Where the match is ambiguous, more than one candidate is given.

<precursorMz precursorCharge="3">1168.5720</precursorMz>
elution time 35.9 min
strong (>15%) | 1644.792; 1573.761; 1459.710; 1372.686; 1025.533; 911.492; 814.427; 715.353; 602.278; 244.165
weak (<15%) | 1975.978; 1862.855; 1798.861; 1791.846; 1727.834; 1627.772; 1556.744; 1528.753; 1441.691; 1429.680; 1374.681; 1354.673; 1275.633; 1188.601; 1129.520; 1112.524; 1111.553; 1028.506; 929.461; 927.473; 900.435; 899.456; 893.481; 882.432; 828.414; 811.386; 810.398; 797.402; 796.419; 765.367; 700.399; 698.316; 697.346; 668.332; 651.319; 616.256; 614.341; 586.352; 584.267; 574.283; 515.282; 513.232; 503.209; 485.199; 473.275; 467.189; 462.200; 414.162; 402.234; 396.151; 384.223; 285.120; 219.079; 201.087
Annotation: {"244.165": "y2 +PK", "402.234": "y4 +GT", "473.275": "y5 +A", "586.352": "y6 +L", "700.399": "y7 +N", "911.492": "y9 +PN", "1025.533": "y10 +N", "1188.601": "y11 +Y", "1275.633": "y12 +S", "1372.686": "y13 +P", "1459.710": "y14 +S", "1573.761": "y15 +N", "1644.792": "y16 +A", "1791.846": "y17 +M[Oxidation]", "1862.855": "y18 +A", "1975.978": "y19 +L", "201.087": "b2 +AE", "503.209": "b6", "602.278": "b7 +V", "715.353": "b8 +L", "814.427": "b9 +V", "929.461": "b10 +D", "1429.680": "b15", "1528.753": "b16 +V", "384.223": "y4-H2O", "893.481": "y9-H2O", "1354.673": "y13-H2O", "1441.691": "y14-H2O", "1556.744": "y15-NH3", "1627.772": "y16-NH3", "1727.834": "y17-CH4SO", "1798.861": "y18-CH4SO", "414.162": "b5-H2O", "485.199": "b6-H2O", "584.267": "b7-H2O", "697.346": "b8-H2O", "796.419": "b9-H2O", "574.283": "a7", "219.079": "internal AM[Oxidation]", "462.200": "internal PSYN"}
Rank 1: AESGSAVLVDVNTGEVLAM[Oxidation]ANSPSYNPNNLAGTPK
Certainty: 99%
Precursor mass error: +1.6 ppm
Bond coverage: 23 of 34
Order not shown by the fragments: A1-E2, S3-A6, V11-E15, P27-N28, G32-T33, P34-K35

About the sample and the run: The sample was taken from Salmonella enterica subsp. enterica serovar Typhimurium str. SL1344. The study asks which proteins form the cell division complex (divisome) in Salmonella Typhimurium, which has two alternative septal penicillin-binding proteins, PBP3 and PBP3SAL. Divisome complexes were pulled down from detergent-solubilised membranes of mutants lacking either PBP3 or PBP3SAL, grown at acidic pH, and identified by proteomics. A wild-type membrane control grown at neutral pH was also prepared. Sample conditions: strain: SL1344; material: membrane protein pull-down; genotype: deletion of PBP3SAL; medium: LB pH 4.6; time: mid-exponential phase; extract: NP-40 solubilised membrane proteins. Digestion: trypsin. Data were collected on Orbitrap Exploris 240.